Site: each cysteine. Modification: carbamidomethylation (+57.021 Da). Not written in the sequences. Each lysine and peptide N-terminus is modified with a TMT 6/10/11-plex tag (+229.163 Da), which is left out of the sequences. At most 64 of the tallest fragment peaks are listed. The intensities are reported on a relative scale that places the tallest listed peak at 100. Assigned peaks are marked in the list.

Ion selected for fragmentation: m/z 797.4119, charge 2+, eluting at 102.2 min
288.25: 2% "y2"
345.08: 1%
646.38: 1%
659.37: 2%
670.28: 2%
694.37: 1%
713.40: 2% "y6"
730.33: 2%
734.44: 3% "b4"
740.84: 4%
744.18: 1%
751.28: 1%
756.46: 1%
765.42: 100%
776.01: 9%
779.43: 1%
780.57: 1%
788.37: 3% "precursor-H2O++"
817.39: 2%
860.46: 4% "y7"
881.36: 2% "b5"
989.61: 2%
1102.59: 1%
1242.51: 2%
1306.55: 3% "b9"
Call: DM(+15.99)LEFPAQELR
Estimated probability: 90%
Molecular formula: C67[13C]4H113N16[15N]O22S
Precursor mass error: +1.3 ppm
Matched intensity: 12%
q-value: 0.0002
From protein: Transcription elongation factor SPT5 (SUPT5H, O00267)
Residues: 459-469
Protein's organism: Homo sapiens
Observed mass: 1592.809 Da
Residues the ladder does not order: D1-E4, P6-E9, L10-R11

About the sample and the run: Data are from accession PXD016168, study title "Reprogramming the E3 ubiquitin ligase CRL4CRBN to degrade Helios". The sample analysed here came from Homo sapiens. The digesting enzyme was trypsin. The instrument was Orbitrap Fusion Lumos, and the fragmentation method was CID. Low-resolution MS/MS; allow 0.5 m/z on fragment masses.